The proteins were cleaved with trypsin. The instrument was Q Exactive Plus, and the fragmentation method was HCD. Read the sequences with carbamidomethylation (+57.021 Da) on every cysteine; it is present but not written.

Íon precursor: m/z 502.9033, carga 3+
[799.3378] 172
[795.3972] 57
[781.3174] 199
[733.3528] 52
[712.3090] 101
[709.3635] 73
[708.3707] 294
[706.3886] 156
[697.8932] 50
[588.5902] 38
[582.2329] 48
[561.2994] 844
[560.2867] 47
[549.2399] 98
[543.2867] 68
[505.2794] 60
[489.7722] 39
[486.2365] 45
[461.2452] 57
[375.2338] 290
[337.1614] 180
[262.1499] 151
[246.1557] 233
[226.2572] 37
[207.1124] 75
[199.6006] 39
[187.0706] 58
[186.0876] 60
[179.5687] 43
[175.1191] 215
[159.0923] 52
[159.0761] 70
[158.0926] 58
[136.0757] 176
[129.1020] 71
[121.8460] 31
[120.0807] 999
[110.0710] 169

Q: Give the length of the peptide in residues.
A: The peptide has 13 residues.

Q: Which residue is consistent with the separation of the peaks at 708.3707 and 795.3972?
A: For a gap of 87.0265, the match is serine (S), with residue mass 87.0320.

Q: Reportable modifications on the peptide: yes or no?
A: No, none.

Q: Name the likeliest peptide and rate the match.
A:
1. AQHPDYSFGELSR	high, 99%

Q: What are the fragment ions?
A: 110.0710 (Imm-H), 120.0807 (Imm-F), 136.0757 (Imm-Y), 158.0926 (y1-17), 159.0761 (int. GE-28), 175.1191 (y1), 187.0706 (int. GE), 262.1499 (y2), 337.1614 (b3), 375.2338 (y3), 543.2867 (y5-18), 549.2399 (b5), 561.2994 (y5), 708.3707 (y6), 712.3090 (b6), 781.3174 (b7-18), 795.3972 (y7), 799.3378 (b7)

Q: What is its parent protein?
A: Protein polybromo-1 (PBRM1, Q86U86), residues 1399 to 1411.

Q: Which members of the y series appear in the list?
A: y1, y2, y3, y5, y6 and y7.

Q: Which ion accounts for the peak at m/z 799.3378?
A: The peak at m/z 799.3378 belongs to b7, i.e. the first 7 residues (AQHPDYS), charge 1+.

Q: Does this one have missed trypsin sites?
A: Zero missed sites.